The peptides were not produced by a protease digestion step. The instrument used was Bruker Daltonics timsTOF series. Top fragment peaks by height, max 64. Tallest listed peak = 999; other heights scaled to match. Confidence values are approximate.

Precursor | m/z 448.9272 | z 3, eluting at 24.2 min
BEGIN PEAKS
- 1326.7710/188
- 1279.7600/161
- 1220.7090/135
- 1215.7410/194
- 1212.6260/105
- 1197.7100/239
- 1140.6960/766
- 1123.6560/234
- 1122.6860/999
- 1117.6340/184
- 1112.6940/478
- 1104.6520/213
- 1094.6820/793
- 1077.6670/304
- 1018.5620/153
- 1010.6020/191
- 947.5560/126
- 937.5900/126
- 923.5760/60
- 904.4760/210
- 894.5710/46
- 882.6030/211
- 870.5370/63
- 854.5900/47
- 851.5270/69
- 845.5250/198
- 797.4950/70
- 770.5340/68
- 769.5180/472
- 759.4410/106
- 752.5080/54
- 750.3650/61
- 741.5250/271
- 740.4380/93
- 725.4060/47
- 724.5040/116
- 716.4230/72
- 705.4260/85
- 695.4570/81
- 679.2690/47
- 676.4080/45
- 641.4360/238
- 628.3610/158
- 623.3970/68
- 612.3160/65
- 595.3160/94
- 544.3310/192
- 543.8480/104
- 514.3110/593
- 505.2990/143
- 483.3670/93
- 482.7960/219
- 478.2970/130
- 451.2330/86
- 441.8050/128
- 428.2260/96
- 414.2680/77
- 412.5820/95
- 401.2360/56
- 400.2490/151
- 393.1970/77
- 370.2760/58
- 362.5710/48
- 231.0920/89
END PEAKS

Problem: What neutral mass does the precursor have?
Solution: A neutral mass of 1343.760 Da follows from (m/z − 1.00728) × 3.

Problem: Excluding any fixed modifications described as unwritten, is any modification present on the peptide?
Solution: The answer is no.

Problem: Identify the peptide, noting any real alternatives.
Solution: EEIKKLKASLW
Match probability: 99%

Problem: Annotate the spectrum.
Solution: [(231.0920, "a2"), (370.2760, "int IKK"), (400.2490, "int LKAS"), (414.2680, "y7-18^2"), (478.2970, "y8-18^2"), (483.3670, "int IKKL"), (505.2990, "b9-18^2"), (514.3110, "b9^2"), (543.8480, "y9^2"), (628.3610, "b5"), (845.5250, "y7"), (851.5270, "b7-18"), (1010.6020, "b9-17"), (1112.6940, "a10"), (1122.6860, "b10-18"), (1123.6560, "b10-17"), (1140.6960, "b10"), (1197.7100, "y10-18"), (1215.7410, "y10")]

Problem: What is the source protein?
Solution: Rapamycin-insensitive companion of mTOR (RICTOR, Q6R327), residues 918 to 928.